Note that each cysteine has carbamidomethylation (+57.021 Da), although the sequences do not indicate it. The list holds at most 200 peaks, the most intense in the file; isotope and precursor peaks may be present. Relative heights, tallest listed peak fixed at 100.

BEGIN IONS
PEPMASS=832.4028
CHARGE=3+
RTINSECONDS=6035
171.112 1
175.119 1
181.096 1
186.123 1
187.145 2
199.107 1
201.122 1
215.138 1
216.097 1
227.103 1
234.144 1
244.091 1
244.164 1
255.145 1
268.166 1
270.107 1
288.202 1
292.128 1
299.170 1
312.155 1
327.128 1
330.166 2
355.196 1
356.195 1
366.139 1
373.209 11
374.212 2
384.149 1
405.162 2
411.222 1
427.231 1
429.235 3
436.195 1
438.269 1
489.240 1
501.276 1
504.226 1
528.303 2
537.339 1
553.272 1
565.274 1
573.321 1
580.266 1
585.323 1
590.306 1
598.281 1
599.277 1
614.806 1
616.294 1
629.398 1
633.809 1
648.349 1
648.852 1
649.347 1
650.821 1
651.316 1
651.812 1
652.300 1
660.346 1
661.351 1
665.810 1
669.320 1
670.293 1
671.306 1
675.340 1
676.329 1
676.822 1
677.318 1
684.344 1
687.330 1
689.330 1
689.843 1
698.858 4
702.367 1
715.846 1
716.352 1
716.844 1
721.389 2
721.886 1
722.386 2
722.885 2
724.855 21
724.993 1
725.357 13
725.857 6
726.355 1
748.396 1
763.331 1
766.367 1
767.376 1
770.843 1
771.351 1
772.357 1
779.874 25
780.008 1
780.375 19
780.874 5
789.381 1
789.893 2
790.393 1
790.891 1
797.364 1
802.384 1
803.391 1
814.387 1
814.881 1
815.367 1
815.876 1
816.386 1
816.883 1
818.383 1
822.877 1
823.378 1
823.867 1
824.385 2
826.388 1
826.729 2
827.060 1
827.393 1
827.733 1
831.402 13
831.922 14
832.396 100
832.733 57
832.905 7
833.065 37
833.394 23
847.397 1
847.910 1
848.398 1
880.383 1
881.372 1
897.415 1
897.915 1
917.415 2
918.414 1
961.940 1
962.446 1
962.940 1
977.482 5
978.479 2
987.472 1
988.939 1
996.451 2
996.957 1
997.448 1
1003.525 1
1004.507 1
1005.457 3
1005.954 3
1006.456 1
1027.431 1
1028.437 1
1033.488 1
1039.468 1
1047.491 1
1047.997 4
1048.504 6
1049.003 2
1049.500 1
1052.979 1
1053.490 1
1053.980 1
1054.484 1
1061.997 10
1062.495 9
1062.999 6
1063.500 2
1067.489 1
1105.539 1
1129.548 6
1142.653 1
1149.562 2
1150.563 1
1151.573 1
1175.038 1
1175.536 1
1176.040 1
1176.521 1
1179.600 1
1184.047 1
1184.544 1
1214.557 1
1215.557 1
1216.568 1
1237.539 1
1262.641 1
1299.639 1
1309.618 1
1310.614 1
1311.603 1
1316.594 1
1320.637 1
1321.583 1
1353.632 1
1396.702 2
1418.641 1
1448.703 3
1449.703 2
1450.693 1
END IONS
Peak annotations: 244.09 internal-DGA, 312.16 internal-ESI-H2O, 330.17 internal-ESI, 355.20 y3-H2O, 373.21 y3, 374.21 y3 13C, 573.32 y5, 675.34 y11^2+, 702.37 y6, 715.85 b13^2+, 716.35 b13^2+ 13C, 789.89 y14^2+, 790.39 y14^2+ 13C, 790.89 y14^2+ 13C2, 802.38 b7, 803.39 b7 13C, 826.73 precursor-NH3^3+, 827.06 precursor-NH3^3+ 13C, 827.39 precursor-NH3^3+ 13C2, 827.73 precursor-NH3^3+ 13C3, 832.40 precursor^3+, 832.73 precursor^3+ 13C, 833.07 precursor^3+ 13C2, 833.39 precursor^3+ 13C3, 897.42 b16^2+, 897.92 b16^2+ 13C, 917.42 b8, 918.41 b8 13C, 961.94 b17^2+, 962.45 b17^2+ 13C, 962.94 b17^2+ 13C2, 996.45 b18-H2O^2+, 996.96 b18-H2O^2+ 13C, 1005.46 b18^2+, 1005.95 b18^2+ 13C, 1006.46 b18^2+ 13C2, 1047.49 y9-H2O, 1062.00 b19^2+, 1062.50 b19^2+ 13C, 1063.00 b19^2+ 13C2, 1063.50 b19^2+ 13C3, 1175.04 b21^2+, 1175.54 b21^2+ 13C, 1176.04 b21^2+ 13C2
Possible identities:
1) RVQTAMDDGATRQEAYESIPEK, 90%
Modified residues: none | Molecular formula: C103H167N31O39S | Theoretical neutral mass: 2494.1758 Da | Precursor mass error: +4.3 ppm | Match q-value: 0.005 | Precursor neutral mass: 2494.187 Da

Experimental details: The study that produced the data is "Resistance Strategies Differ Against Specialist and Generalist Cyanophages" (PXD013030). Sample conditions: organism: Synechococcus; treatment: cyanophage infection. Proteolysis: trypsin. Note that the data were acquired on Q Exactive with HCD fragmentation.